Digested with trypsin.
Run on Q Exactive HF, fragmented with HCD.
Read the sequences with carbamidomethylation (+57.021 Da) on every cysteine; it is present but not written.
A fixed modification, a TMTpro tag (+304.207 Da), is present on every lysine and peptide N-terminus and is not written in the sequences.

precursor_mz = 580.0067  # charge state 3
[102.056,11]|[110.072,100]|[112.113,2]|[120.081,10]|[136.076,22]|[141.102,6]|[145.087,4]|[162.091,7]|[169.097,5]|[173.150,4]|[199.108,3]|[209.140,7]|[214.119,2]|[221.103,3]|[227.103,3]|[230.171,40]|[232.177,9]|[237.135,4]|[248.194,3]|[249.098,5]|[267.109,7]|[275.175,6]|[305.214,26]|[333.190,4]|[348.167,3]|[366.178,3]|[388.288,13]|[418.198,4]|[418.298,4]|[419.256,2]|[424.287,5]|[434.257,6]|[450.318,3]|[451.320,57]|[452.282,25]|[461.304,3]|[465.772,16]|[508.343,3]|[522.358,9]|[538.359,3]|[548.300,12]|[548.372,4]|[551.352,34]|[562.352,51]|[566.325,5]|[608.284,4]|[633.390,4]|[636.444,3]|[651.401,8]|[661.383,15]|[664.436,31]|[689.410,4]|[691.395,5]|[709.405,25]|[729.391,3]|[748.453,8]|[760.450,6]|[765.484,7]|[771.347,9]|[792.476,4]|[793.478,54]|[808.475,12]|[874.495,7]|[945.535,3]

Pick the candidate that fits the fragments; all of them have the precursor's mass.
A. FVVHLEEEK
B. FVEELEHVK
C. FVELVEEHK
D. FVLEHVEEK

D, that is, FVLEHVEEK.

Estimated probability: 99%
Fragment annotation: y1 = 451.32, y3 = 709.41, y4 = 808.48, y5 = 945.54, b1 = 452.28, b2 = 551.35, b3 = 664.44, b4 = 793.48, b5^2+ = 465.77, y2-H2O = 562.35, y3-H2O = 691.40, a1 = 424.29, a3 = 636.44, a4 = 765.48, int HV-CO = 209.14, int HV = 237.14, int EH-H2O = 249.10, int EH = 267.11, int EHV-H2O = 348.17, int EHV = 366.18, imm. E = 102.06, imm. H = 110.07, imm. F = 120.08, intact tag = 305.21